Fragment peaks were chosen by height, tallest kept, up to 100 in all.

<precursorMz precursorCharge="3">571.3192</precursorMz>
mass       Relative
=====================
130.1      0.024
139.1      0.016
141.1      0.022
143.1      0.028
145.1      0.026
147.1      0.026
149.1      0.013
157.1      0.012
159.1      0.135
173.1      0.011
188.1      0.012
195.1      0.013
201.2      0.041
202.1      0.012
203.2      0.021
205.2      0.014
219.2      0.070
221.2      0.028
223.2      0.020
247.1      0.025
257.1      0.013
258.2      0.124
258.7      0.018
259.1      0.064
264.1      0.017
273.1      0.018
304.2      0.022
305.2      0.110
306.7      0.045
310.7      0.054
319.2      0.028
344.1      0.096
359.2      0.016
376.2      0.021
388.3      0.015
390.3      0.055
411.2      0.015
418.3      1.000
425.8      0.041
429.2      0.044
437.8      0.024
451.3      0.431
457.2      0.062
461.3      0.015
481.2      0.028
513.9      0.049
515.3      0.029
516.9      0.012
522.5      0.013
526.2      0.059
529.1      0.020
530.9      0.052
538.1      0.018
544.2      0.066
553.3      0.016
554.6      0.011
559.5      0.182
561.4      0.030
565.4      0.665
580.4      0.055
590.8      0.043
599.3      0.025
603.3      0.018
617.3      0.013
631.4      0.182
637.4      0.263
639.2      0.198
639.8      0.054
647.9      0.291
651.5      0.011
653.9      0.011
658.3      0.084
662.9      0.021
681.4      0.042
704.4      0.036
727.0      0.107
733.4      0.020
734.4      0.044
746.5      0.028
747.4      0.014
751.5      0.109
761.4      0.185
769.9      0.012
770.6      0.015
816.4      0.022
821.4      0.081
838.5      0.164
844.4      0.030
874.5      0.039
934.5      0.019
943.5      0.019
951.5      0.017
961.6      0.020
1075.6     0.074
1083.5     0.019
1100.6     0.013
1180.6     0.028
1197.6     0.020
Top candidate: (+304.21)-IPPC(+45.99)ISNWK(+304.21), almost certain, 99%
Modified residues: an iTRAQ 8-plex tag on the N-terminus, methylthio (MMTS) blocking on C4 and an iTRAQ 8-plex tag on K9 | Elemental formula: C64[13C]14H126N18[15N]2O18S2 | Theoretical neutral mass: 1710.9411 Da | Precursor error: -3.1 ppm | Explained intensity: 65% | Precursor neutral mass: 1710.936 Da | Order taken from the database: none
Labelled peaks:
ion	m/z
y(1) +K(+304.21)	451.3
y(2) +W	637.4
y(2)++	319.2
y(3) +N	751.5
y(4) +S	838.5
y(5) +I	951.5
y(6) +C(+45.99)	1100.6
y(7) +P	1197.6
y(7)++	599.3
y(8)++ +P	647.9
b(1) +(+304.21)-I	418.3
b(2) +P	515.3
b(2)++	258.2
b(4) +PC(+45.99)	761.4
b(5) +I	874.5
b(5)++	437.8
b(6) +S	961.6
b(6)++	481.2
b(7) +N	1075.6
b(8)++ +W	631.4
y(3)-NH3	734.4
y(4)-NH3	821.4
y(7)-NH3	1180.6
a(1)	390.3
y(8)-NH3++ or y(8)-H2O++	639.2
parent-H2O+++	565.4
W immonium	159.1

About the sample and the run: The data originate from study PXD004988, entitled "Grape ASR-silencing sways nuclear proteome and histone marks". organism=Vitis vinifera. Sample details: strain: 41B embryogenic cell line; material: nuclei of embryogenic suspension cells; medium: half-strength MS medium with glycerol, maltose and naphthoxyacetic acid; extract: NaCl fraction (nucleosolic proteins); itraq mix: wild type (4 channels) and VvMSA-RNAi (4 channels). For digestion, trypsin was used. These spectra were measured on LTQ Orbitrap Velos. Expect fragment mass errors of up to 0.5 m/z.